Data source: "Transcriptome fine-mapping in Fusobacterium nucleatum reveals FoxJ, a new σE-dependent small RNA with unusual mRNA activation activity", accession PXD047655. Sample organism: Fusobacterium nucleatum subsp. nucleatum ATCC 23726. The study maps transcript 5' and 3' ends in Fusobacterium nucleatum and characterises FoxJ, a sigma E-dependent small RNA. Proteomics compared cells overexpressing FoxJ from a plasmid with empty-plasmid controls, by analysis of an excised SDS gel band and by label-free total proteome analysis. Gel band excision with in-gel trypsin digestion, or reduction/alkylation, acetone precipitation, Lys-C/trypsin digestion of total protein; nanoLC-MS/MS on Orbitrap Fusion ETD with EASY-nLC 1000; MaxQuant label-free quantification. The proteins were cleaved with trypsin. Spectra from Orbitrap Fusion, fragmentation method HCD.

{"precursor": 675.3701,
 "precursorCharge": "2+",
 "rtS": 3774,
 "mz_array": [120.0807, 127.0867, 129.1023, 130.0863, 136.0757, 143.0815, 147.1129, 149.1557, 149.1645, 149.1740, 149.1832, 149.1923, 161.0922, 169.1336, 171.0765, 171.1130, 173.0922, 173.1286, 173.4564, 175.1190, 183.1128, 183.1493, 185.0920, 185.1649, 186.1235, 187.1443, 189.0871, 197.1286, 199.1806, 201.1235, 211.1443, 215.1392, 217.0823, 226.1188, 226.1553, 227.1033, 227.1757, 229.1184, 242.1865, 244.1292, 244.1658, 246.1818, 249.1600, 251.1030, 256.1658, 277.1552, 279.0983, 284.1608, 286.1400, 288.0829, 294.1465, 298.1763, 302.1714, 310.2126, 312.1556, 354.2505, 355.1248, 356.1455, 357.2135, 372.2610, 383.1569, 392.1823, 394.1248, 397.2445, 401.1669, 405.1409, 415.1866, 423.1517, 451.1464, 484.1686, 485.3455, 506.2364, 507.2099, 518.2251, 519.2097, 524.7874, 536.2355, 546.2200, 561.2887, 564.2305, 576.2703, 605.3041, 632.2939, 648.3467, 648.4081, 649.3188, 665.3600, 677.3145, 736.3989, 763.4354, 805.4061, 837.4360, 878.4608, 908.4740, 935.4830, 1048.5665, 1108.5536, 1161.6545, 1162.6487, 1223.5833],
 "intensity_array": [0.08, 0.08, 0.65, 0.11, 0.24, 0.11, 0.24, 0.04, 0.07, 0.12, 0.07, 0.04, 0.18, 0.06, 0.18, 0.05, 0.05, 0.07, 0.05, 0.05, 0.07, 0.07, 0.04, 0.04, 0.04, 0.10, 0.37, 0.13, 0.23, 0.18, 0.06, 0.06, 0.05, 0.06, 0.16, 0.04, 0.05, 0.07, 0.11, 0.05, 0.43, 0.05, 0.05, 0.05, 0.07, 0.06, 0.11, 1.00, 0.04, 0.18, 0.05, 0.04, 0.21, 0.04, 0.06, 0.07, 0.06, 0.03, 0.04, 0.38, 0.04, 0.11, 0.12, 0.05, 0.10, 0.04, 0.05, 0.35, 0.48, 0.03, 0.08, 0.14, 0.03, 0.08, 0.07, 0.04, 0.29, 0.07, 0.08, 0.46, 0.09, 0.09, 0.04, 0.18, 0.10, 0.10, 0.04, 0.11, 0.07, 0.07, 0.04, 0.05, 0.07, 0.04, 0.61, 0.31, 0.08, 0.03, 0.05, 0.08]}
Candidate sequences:
* STIIGDDYIKPK [secure, 99%]
Monoisotopic mass: 1348.7238 Da; Intensity explained: 53%; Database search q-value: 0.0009; Protein: Glutaconate CoA-transferase subunit B (gctB, D5RC24); Taxon: Fusobacterium nucleatum; Measured neutral mass: 1348.726 Da
Peak labels:
  129.10 y1-H2O+
  130.09 y1-NH3+
  136.08 immonium Y
  147.11 y1+
  161.09 a2+
  171.08 b2-H2O+
  189.09 b2+
  226.16 y2-H2O+
  244.17 y2+
  284.16 b3-H2O+
  286.14 internal IGD
  288.08 internal GDD
  302.17 b3+
  354.25 y3-H2O+
  372.26 y3+
  392.18 internal DYI
  394.12 internal DDY
  397.24 b4-H2O+
  401.17 internal IGDD
  451.15 internal GDDY
  485.35 y4+
  507.21 internal DDYI
  524.79 y9++
  648.41 y5+
  763.44 y6+
  878.46 y7+
  935.48 y8+
  1048.57 y9+
  1161.65 y10+
  1162.65 y10+ isotope